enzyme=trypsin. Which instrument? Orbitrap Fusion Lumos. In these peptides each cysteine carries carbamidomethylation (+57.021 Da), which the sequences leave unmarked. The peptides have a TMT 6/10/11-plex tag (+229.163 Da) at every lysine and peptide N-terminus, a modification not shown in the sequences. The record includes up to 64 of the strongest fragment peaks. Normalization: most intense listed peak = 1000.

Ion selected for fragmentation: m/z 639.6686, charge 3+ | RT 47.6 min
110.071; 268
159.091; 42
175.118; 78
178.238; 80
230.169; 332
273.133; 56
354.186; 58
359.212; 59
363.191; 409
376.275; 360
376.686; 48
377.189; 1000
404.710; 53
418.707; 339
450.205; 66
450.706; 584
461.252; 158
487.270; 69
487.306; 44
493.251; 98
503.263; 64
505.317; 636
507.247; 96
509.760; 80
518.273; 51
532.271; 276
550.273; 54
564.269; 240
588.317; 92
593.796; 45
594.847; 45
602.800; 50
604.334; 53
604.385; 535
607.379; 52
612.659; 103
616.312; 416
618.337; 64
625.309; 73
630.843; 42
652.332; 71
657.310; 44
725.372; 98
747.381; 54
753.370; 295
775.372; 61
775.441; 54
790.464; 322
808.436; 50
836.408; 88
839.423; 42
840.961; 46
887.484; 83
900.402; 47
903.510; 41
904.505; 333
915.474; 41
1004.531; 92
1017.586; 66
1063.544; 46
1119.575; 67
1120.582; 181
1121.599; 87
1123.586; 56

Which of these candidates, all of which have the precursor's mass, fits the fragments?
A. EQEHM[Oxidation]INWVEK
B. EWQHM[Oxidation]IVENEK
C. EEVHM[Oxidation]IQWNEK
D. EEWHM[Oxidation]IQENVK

The answer is EQEHM[Oxidation]INWVEK, option A. Number of matched b and y ions: 16 for A, 3 for B, 3 for C and 2 for D.

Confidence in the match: near certain, 99%
Assigned peaks: 110.071 immonium H, 159.091 immonium W, 230.169 intact tag, 359.212 b1, 376.275 y1, 377.189 b4^2, 450.706 b5^2, 487.270 b2, 487.306 y2-H2O, 505.317 y2, 507.247 b6^2, 564.269 b7^2, 588.317 a3, 604.385 y3, 616.312 b3, 618.337 prec-CH4SO^3, 657.310 b8^2, 725.372 a4, 753.370 b4, 790.464 y4, 836.408 b5-CH4SO, 887.484 y5-NH3, 900.402 b5, 904.505 y5, 1017.586 y6